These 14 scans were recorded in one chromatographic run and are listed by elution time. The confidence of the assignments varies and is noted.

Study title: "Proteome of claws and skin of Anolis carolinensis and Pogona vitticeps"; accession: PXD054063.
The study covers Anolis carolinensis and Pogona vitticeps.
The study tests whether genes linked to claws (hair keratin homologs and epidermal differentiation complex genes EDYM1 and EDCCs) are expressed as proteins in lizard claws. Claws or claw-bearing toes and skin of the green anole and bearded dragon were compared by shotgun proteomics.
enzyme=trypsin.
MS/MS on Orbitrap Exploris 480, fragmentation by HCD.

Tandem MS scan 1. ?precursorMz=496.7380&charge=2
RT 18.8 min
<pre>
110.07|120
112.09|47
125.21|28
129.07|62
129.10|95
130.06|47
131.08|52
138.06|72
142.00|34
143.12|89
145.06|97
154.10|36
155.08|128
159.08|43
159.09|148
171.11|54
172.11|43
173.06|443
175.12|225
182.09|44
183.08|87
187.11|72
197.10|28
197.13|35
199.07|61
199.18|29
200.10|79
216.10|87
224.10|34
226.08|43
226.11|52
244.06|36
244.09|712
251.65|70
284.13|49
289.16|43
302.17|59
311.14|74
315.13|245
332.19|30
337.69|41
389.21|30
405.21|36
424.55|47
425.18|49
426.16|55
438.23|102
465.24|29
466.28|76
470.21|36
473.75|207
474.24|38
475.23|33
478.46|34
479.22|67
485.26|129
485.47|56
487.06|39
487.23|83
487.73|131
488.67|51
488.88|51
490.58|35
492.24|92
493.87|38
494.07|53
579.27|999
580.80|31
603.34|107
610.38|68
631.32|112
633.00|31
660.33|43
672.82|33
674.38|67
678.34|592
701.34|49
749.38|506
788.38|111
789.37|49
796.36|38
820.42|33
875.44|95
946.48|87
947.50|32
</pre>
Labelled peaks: 112.09 R-NH3 immonium; 129.07 internal-GA; 143.12 internal-AV-CO; 145.06 a2; 171.11 internal-AV; 173.06 b2; 175.12 y1; 187.11 internal-VS; 200.10 internal-GAA; 216.10 a3; 226.08 b3-H2O; 244.09 b3; 315.13 b4; 405.21 y3; 487.73 prec-H2O^2+; 492.24 y4; 579.27 y5; 660.33 y6-H2O; 678.34 y6; 749.38 y7; 820.42 y8
Candidates:
#1 DGAAVSSTER	near certain
Chemical formula: C38H65N13O18
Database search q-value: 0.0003
Protein match: Titin (TTN, A0ABM5EUM0)
Position in protein: 4781-4790

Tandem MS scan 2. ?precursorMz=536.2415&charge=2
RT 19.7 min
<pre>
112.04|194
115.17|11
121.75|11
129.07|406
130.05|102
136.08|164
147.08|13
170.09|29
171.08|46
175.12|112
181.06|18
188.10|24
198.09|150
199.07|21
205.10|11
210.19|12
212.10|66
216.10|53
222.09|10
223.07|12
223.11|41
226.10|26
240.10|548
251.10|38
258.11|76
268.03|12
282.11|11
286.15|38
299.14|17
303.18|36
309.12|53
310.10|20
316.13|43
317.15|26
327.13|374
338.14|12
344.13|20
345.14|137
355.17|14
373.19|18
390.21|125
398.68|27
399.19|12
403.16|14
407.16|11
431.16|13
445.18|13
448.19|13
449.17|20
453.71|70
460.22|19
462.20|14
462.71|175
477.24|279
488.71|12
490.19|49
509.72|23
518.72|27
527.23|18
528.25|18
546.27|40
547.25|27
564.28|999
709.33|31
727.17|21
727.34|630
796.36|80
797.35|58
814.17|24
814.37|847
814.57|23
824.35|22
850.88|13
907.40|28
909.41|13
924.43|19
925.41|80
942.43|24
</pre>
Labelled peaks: 130.05 b1; 136.08 Y immonium; 175.12 y1; 188.10 internal-QS-CO; 198.09 internal-QS-H2O; 216.10 internal-QS; 223.11 internal-SY-CO; 240.10 b2-H2O; 251.10 internal-SY; 258.11 b2; 286.15 y2-NH3; 303.18 y2; 317.15 a3; 327.13 b3-H2O; 345.14 b3; 355.17 y6-H2O^2+; 373.19 y3-NH3; 390.21 y3; 398.68 y7-H2O^2+; 460.22 y4-NH3; 462.71 y8-H2O^2+; 477.24 y4; 490.19 b4-H2O; 527.23 prec-H2O^2+; 546.27 y5-H2O; 547.25 y5-NH3; 564.28 y5; 709.33 y6-H2O; 727.34 y6; 796.36 y7-H2O; 797.35 y7-NH3; 814.37 y7; 925.41 y8-NH3; 942.43 y8
Candidates:
#1 [Acetyl]-SQSYSSSQR	near certain
Chemical formula: C42H66N14O19
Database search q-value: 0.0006

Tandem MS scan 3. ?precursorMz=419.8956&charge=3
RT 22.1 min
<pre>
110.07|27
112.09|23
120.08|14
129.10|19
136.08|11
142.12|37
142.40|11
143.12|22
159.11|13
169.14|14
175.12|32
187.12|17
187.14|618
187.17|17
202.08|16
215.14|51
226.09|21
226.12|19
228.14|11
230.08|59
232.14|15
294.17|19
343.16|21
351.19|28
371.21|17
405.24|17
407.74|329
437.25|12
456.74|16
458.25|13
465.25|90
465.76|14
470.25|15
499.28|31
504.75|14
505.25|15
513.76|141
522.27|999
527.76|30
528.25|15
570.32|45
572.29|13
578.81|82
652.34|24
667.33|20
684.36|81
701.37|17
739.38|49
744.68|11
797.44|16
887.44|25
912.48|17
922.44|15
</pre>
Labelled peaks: 112.09 R-NH3 immonium; 175.12 y1; 187.14 a2; 202.08 internal-ND-CO; 215.14 b2; 230.08 internal-ND; 232.14 y2; 294.17 y5^2+; 343.16 internal-IND; 351.19 y6^2+; 371.21 y3-NH3; 407.74 y7^2+; 456.74 y8-NH3^2+; 465.25 y8^2+; 470.25 internal-NAQR; 499.28 y4-NH3; 522.27 y9^2+; 570.32 y5-NH3; 578.81 y10^2+; 684.36 y6-NH3; 797.44 y7-NH3; 912.48 y8-NH3
Candidates:
#1 TINDLNAQRGR	near certain
Chemical formula: C50H88N20O18
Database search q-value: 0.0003
Protein match: Myosin-4-like (LOC110075078, A0A6J0SZ37)
Position in protein: 1272-1282

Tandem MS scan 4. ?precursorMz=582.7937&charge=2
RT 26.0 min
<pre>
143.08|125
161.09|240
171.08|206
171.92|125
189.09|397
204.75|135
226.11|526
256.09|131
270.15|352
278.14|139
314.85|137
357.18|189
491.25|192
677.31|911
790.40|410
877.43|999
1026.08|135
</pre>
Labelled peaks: 161.09 a2; 171.08 b2-H2O; 189.09 b2; 270.15 b3-H2O; 357.18 b4-H2O; 491.25 y5; 677.31 y7; 790.40 y8; 877.43 y9
Candidates:
#1 STVSLGESGEAK	very likely
Chemical formula: C47H81N13O21
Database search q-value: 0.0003
Protein match: Tripartite motif-containing protein 29 isoform X1 (TRIM29, A0A6J0TWC0)
Position in protein: 153-164

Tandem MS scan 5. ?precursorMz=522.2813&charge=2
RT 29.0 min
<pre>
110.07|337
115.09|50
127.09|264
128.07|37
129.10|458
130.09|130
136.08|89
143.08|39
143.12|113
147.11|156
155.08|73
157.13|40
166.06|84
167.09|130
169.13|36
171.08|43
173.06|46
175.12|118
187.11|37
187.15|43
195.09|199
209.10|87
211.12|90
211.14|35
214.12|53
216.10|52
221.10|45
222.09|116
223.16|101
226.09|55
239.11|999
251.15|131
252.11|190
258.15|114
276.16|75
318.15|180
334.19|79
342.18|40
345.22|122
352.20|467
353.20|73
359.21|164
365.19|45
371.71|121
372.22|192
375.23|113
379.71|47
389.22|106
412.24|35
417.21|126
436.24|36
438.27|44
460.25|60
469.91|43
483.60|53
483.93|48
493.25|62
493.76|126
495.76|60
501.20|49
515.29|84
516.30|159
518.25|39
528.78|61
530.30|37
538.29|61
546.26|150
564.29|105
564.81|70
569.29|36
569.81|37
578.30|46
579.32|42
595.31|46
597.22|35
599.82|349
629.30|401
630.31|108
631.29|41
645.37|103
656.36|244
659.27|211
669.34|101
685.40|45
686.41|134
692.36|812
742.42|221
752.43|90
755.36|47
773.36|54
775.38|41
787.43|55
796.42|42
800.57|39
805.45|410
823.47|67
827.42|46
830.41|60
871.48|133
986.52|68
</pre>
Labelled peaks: 110.07 H immonium; 129.10 y1-H2O; 130.09 y1-NH3; 136.08 Y immonium; 147.11 y1; 211.12 a2; 221.10 b2-H2O; 239.11 b2; 258.15 y2-H2O; 276.16 y2; 318.15 internal-PGY; 334.19 b3-H2O; 352.20 b3; 375.23 y3; 417.21 internal-PGYV; 538.29 y4; 546.26 internal-PGYVE; 595.31 y5; 669.34 b6; 692.36 y6; 787.43 y7-H2O; 805.45 y7
Candidates:
#1 THLPGYVEK	near certain
Chemical formula: C48H74N12O14
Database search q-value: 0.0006

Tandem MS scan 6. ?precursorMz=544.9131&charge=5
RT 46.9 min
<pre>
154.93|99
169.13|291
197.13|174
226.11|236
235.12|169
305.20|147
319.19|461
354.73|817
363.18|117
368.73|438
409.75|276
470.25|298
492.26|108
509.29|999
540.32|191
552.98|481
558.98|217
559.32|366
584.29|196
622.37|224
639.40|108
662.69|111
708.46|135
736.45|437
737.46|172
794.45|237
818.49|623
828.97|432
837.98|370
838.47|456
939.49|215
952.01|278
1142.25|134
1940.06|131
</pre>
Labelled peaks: 169.13 internal-PV-CO; 197.13 internal-PV; 235.12 internal-PH; 319.19 b6^2+; 363.18 internal-PHQ; 368.73 b7^2+; 409.75 y7^2+; 492.26 y4-NH3; 509.29 y4; 540.32 b5; 558.98 b16^3+; 559.32 b16^3+ M+1; 622.37 y5; 736.45 b7; 794.45 b15^2+; 818.49 y7; 828.97 b16-H2O^2+; 837.98 b16^2+; 952.01 b18^2+
Candidates:
#1 SKRPAPVPTATPRIDSPMPVIPHQK	very likely
Chemical formula: C121H202N36O33S
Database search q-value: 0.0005
Protein match: LIM domain-binding protein 3 isoform X1 (LDB3, A0A6J0ULN4)
Position in protein: 83-107

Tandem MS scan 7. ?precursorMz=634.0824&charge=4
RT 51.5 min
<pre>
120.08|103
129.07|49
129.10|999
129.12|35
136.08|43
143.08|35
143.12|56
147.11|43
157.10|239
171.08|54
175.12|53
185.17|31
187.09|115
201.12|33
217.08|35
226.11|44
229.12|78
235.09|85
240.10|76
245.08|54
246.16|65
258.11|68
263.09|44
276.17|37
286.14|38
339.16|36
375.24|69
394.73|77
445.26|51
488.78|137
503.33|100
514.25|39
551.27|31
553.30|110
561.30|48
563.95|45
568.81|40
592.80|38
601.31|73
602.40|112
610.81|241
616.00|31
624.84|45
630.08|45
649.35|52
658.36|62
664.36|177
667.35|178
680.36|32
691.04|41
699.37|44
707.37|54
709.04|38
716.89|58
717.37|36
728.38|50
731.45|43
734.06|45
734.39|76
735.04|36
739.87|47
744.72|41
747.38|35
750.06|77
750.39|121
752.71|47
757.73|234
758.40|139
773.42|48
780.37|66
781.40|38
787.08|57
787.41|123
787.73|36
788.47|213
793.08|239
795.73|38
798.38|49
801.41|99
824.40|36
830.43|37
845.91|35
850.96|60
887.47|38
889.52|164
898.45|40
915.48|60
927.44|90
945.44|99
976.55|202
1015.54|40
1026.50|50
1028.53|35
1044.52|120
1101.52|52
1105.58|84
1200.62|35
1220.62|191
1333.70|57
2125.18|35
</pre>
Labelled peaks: 120.08 F immonium; 129.10 a2; 129.12 R immonium; 157.10 b2; 175.12 y1; 201.12 internal-VT; 217.08 internal-ES; 229.12 internal-VE; 240.10 internal-EQ-H2O; 245.08 internal-DE; 258.11 internal-EQ; 276.17 y2; 286.14 b3; 375.24 y3; 394.73 y7^2+; 445.26 y8^2+; 488.78 y9^2+; 503.33 y4; 551.27 b10^2+; 553.30 y10^2+; 602.40 y5; 610.81 y11^2+; 658.36 y12-H2O^2+; 664.36 y18^3+; 667.35 y12^2+; 707.37 y19^3+; 716.89 y13^2+; 731.45 y6; 750.06 y20^3+; 750.39 y20^3+ M+1; 787.08 b22^3+; 787.41 b22^3+ M+1; 788.47 y7; 793.08 y21^3+; 889.52 y8; 976.55 y9; 1101.52 b10; 1105.58 y10; 1200.62 b11; 1220.62 y11; 1333.70 y12
Candidates:
#1 GVEQEPRGTFVIDESTGEVKVTR	near certain
Chemical formula: C108H177N31O39
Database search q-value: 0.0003
Protein match: Cadherin-13 (CDH13, A0A6J0UAB1)
Position in protein: 180-202

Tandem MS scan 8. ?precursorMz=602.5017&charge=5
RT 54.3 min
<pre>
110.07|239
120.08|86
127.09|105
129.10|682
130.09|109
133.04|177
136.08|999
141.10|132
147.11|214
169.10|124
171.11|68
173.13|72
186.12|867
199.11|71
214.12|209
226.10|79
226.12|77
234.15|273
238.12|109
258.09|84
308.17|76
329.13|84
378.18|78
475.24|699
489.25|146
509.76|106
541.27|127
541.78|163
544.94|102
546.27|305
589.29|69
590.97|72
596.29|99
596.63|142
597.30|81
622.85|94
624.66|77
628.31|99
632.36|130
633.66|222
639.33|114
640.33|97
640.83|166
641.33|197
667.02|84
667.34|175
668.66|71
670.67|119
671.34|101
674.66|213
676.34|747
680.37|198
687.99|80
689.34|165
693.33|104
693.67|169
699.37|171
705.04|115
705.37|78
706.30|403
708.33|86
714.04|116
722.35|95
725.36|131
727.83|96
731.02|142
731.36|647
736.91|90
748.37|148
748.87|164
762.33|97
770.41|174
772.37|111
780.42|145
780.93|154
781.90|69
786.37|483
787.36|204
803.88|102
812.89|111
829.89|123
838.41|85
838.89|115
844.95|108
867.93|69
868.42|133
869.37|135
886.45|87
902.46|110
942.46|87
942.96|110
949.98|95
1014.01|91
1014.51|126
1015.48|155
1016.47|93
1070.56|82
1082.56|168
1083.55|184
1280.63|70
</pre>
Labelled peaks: 110.07 H immonium; 120.08 F immonium; 129.10 y1-H2O; 130.09 y1-NH3; 133.04 C(cam) immonium; 136.08 Y immonium; 147.11 y1; 238.12 y4^2+; 329.13 internal-C[Carbamidomethyl]AP; 378.18 y3; 475.24 y4; 489.25 b4; 546.27 y5; 633.66 b16^3+; 676.34 b17^3+; 706.30 y6; 714.04 b18^3+; 770.41 b7; 869.37 y7; 949.98 b16^2+; 1014.01 b17^2+; 1014.51 b17^2+ M+1; 1070.56 b18^2+
Candidates:
#1 KC[Carbamidomethyl]SIPLANKPFVYHNEQIYC[Carbamidomethyl]APC[Carbamidomethyl]AK	very likely
Chemical formula: C134H206N36O37S3
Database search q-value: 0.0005
Protein match: Four and a half LIM domains protein 1 (FHL1, A0A6J0V5X6)
Position in protein: 271-295

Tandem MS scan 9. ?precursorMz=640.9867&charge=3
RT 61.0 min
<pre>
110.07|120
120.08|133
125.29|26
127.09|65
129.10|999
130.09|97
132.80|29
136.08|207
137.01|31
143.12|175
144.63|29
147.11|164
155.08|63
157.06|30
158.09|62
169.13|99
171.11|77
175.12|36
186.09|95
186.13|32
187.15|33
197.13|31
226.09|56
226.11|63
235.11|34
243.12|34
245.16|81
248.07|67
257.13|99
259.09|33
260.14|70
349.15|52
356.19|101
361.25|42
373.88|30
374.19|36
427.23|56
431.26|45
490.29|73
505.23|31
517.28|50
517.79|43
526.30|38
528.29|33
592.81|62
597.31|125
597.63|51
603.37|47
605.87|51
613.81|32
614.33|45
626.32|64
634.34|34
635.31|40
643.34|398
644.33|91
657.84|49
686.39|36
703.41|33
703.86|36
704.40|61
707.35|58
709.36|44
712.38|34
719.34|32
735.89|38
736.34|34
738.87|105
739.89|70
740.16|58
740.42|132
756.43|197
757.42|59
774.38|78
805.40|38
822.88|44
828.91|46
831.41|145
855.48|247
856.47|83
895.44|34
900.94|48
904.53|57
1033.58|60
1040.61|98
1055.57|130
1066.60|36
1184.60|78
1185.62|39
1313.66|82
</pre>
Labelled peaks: 110.07 H immonium; 129.10 y1-H2O; 130.09 y1-NH3; 136.08 Y immonium; 147.11 y1; 243.12 b2-NH3; 260.14 b2; 361.25 y3; 374.19 b3; 490.29 y4; 528.29 y9^2+; 592.81 y10^2+; 603.37 y5; 635.31 prec-NH3^3+; 738.87 y12^2+; 740.42 y6; 774.38 y13^2+; 822.88 y14-NH3^2+; 831.41 y14^2+; 895.44 y15^2+; 1055.57 y9; 1184.60 y10; 1313.66 y11
Candidates:
#1 MKNAYEESLDHLETLK	near certain
Chemical formula: C83H133N21O29S
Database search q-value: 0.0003

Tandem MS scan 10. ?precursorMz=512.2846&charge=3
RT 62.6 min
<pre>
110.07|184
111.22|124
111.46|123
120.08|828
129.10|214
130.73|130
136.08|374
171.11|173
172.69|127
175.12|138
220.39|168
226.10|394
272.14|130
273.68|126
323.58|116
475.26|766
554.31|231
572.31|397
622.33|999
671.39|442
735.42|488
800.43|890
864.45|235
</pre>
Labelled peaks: 120.08 F immonium; 175.12 y1; 272.14 y2-NH3; 475.26 y4; 554.31 b5-H2O; 572.31 b5; 622.33 y5; 671.39 b6; 735.42 y6; 800.43 b7
Candidates:
#1 RNLSTVELFSVNR	near certain
Chemical formula: C66H111N21O21
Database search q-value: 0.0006
Protein match: Titin (TTN, A0ABM5EUM0)
Position in protein: 21421-21433

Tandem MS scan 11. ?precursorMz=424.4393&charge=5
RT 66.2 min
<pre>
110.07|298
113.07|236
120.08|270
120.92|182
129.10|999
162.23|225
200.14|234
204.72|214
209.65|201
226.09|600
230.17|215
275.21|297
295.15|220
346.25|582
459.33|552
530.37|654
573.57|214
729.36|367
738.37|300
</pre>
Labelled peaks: 110.07 H immonium; 129.10 y1-H2O; 200.14 internal-AK; 230.17 y4^2+; 275.21 y2; 346.25 y3; 459.33 y4; 530.37 y5; 729.36 b13-H2O^2+; 738.37 b13^2+
Candidates:
#1 GTHEEVHKLVEDTLALAKK	very likely
Chemical formula: C93H156N26O30
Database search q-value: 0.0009
Protein match: Alpha-fetoprotein-like (LOC110089939, A0A6J0VBV3)
Position in protein: 60-78

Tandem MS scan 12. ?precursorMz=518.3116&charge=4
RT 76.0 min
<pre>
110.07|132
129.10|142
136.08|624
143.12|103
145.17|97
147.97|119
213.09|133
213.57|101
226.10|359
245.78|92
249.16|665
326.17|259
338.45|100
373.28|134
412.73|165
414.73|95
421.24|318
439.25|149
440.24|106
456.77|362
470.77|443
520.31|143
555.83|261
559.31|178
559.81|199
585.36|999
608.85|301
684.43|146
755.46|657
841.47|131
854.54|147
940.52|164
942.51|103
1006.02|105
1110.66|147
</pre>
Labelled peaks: 110.07 H immonium; 129.10 y1-H2O; 136.08 Y immonium; 213.09 internal-PD; 249.16 a2; 326.17 internal-PDI; 373.28 y3; 439.25 b12^3+; 559.31 b10^2+; 559.81 b10^2+ M+1; 585.36 y5; 608.85 b11^2+; 684.43 y6; 755.46 y7; 854.54 y8
Candidates:
#1 YLPGHKLPPNVVAVPDILK	toss-up
#2 YLPGHKLPPNVVAVPDLLK	toss-up

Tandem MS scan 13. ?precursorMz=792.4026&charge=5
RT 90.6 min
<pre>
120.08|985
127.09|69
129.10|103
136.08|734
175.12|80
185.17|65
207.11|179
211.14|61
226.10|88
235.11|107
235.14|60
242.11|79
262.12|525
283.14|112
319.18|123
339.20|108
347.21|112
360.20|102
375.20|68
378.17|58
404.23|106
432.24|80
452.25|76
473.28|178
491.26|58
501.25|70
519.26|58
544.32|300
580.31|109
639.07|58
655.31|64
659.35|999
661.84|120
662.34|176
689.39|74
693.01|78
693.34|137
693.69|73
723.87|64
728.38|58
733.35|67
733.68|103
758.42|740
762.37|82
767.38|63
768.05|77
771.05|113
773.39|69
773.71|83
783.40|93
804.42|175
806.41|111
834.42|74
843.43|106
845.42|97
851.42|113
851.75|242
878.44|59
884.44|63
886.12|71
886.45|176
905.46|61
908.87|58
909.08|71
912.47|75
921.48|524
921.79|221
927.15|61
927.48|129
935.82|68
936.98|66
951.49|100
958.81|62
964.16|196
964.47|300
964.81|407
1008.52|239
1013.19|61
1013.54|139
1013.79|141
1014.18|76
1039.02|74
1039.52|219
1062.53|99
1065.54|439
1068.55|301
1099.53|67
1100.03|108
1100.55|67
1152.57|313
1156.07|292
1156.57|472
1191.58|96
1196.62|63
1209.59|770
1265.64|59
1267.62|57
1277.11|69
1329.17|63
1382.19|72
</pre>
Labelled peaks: 120.08 F immonium; 136.08 Y immonium; 175.12 y1; 207.11 a2; 211.14 internal-IP; 235.11 b2; 242.11 internal-PGS; 339.20 internal-PLQ; 360.20 y3; 378.17 internal-YVD; 452.25 internal-PGSPL; 473.28 y4; 544.32 y5; 659.35 y6; 733.35 b19^3+; 733.68 b19^3+ M+1; 758.42 y7; 767.38 y14-NH3^2+; 771.05 b20^3+; 806.41 b14^2+; 851.42 b23^3+; 921.48 y8; 964.16 b26^3+; 1068.55 y9; 1099.53 b19^2+; 1100.03 b19^2+ M+1; 1100.55 b29^3+; 1156.07 b20^2+; 1156.57 b20^2+ M+1; 1196.62 y10; 1209.59 y32^3+; 1265.64 y34^3+; 1267.62 b23-H2O^2+
Candidates:
#1 YAPVEKGLHEMDIKYDGNHIPGSPLQFYVDAINAR	very likely
Chemical formula: C179H269N47O53S
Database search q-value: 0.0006

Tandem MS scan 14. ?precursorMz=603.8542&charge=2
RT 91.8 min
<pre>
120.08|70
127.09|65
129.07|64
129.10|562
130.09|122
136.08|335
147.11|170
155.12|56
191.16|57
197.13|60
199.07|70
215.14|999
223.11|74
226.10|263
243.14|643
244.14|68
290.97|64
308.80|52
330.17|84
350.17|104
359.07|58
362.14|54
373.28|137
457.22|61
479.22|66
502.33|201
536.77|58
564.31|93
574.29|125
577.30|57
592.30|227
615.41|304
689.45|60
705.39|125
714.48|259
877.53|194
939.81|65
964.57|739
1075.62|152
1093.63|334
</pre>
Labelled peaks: 129.10 y1-H2O; 130.09 y1-NH3; 136.08 Y immonium; 147.11 y1; 215.14 a2; 243.14 b2; 330.17 b3; 350.17 internal-SYV; 373.28 y3; 479.22 internal-ESYV; 502.33 y4; 564.31 a5; 574.29 b5-H2O; 592.30 b5; 615.41 y5; 705.39 b6; 714.48 y6; 877.53 y7; 964.57 y8; 1075.62 y9-H2O; 1093.63 y9
Candidates:
#1 IESYVIELLK	near certain
Chemical formula: C57H95N11O17
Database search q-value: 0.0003
Protein match: Titin (TTN, A0ABM5EUM0)
Position in protein: 16087-16096